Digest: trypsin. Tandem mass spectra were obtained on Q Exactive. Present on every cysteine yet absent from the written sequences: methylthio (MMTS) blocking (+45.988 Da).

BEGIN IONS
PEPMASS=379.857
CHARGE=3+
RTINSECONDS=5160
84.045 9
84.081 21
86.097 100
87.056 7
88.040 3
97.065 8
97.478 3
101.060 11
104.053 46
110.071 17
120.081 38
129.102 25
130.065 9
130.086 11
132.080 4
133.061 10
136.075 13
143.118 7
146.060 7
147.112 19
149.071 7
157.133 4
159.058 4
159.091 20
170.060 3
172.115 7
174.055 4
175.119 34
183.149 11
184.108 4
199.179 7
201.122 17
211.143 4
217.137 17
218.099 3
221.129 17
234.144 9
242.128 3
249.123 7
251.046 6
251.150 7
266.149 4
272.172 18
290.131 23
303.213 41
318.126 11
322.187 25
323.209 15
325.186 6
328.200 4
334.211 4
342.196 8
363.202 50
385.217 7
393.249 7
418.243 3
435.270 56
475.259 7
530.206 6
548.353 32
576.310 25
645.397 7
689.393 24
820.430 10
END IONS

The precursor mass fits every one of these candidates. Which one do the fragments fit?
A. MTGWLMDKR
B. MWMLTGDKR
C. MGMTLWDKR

Chosen: B (MWMLTGDKR). Matched b and y ions by option: 3 for A, 8 for B and 3 for C.

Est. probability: 99%
Labelled peaks: 84.081 imm K-NH3, 86.097 imm L/I, 88.040 imm D, 104.053 imm M, 159.091 imm W, 175.119 y1, 290.131 a2, 303.213 y2, 318.126 b2, 418.243 y3, 475.259 y4, 576.310 y5, 689.393 y6, 820.430 y7